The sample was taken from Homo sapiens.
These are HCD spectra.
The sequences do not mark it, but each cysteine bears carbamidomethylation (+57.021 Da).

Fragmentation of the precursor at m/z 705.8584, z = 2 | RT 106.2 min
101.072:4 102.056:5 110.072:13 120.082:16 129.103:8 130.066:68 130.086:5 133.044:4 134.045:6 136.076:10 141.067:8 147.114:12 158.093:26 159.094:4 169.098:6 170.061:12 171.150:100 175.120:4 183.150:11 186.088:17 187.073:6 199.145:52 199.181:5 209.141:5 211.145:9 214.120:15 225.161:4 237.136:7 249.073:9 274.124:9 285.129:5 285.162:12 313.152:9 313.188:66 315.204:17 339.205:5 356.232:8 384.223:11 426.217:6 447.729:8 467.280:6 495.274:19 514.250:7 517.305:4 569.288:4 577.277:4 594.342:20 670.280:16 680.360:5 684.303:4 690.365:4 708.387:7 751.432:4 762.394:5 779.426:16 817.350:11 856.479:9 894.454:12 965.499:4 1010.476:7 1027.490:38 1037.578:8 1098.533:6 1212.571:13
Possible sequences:
1. VVNAPIFHVNADD [high]
Mods: none
Chemical formula: C63H95N17O20
Calculated monoisotopic mass: 1409.6939 Da
Error: +5.9 ppm
Source protein: 2-oxoglutarate dehydrogenase-like, mitochondrial (OGDHL, Q9ULD0)
Location: 454-466
Peak identities:
110.072 Imm-H
120.082 Imm-F
134.045 y1+
158.093 int(NA-CO)
169.098 int(AP)
171.150 a2+
183.150 int(PI-CO)
186.088 int(NA)
187.073 int(AD)
199.145 b2+
209.141 int(HV-CO)
211.145 int(PI)
214.120 int(VN)
237.136 int(HV)
249.073 y2+
313.188 b3+
356.232 a4+
384.223 b4+
495.274 int(PIFH)
514.250 y9++
594.342 int(PIFHV)
670.280 y6+
708.387 int(PIFHVN)
817.350 y7+
1027.490 y9+
1098.533 y10+
1212.571 y11+